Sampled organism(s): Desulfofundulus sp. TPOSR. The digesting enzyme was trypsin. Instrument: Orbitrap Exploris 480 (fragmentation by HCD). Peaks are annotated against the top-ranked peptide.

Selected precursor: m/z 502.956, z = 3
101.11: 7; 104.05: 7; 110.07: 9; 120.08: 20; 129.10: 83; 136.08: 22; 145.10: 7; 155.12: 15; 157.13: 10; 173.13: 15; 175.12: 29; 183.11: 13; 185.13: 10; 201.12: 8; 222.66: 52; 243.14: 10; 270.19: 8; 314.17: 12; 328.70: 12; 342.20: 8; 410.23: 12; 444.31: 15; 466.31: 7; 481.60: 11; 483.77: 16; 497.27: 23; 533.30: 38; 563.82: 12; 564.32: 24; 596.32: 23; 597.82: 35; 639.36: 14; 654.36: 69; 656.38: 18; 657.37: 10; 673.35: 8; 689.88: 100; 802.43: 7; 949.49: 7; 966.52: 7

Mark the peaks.
175.12: y1 +R, 444.31: y3 +IR, 222.66: y3++, 656.38: y5 +PD, 328.70: y5++, 410.23: y6++ +Y, 966.52: y7 +F, 483.77: y7++, 533.30: y8++ +V, 597.82: y9++ +E, 654.36: y10++ +L, 689.88: y11++ +A, 639.36: y5-NH3, 802.43: y6-NH3, 949.49: y7-NH3, 183.11: b2-NH3, 101.11: a1, 497.27: p-NH3+++, 157.13: internal AL-CO, 185.13: internal AL, 243.14: internal LE, 270.19: internal IR, 314.17: internal ALE, 342.20: internal LEV, 120.08: immonium F, 136.08: immonium Y

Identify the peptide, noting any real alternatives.
KALEVFYPDIRR
Chance of being right: 99%
Lower-ranked matches: -